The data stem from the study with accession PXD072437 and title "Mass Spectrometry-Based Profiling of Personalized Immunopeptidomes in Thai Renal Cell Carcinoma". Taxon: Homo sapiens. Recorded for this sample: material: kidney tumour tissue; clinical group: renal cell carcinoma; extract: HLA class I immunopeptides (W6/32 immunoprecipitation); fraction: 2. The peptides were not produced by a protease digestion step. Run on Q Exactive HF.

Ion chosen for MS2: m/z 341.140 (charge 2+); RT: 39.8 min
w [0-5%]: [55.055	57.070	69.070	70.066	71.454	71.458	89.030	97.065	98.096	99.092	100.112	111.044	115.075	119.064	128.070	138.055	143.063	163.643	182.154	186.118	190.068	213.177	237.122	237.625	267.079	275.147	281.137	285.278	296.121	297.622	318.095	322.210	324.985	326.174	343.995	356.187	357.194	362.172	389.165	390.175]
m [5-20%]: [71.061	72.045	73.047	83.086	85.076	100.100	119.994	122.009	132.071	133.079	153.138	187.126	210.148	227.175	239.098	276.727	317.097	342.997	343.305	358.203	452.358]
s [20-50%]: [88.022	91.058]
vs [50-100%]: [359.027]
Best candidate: none found
Neutral mass: 680.265 Da